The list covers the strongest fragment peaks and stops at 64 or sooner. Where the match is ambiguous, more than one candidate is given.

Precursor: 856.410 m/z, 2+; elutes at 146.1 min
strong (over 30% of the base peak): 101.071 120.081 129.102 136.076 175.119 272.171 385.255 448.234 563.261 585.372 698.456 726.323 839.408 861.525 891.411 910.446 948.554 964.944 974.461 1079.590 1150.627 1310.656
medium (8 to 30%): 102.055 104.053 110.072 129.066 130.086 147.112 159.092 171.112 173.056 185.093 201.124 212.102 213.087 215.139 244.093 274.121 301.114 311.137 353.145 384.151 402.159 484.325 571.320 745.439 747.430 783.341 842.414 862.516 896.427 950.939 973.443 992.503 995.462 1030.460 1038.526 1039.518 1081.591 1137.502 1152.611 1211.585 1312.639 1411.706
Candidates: {"GDQTC[+57.0215]AMSYLTVLPR": "99%"}
Modifications: carbamidomethylation on C5 | Molecular formula: C72H118N20O24S2 | Monoisotopic mass: 1710.8069 Da | Explained intensity: 49% | Taxon: Homo sapiens
Assigned peaks:
* 175.119 = y1
* 272.171 = y2
* 385.255 = y3
* 484.325 = y4
* 585.372 = y5
* 698.456 = y6
* 861.525 = y7
* 948.554 = y8
* 1079.590 = y9
* 1150.627 = y10
* 1310.656 = y11
* 1411.706 = y12
* 173.056 = b2
* 301.114 = b3
* 402.159 = b4
* 384.151 = b4-H2O
* 201.124 = int(TV)
* 215.139 = int(LT)
* 244.093 = int(DQ)
* 101.071 = Q immonium
* 104.053 = M immonium
* 136.076 = Y immonium

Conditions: Sample source (organism): Homo sapiens. Sample conditions: material: brain tissue; clinical group: idiopathic Parkinson's disease. Digested with trypsin. Mass spectrometer Q Exactive HF, fragmentation HCD.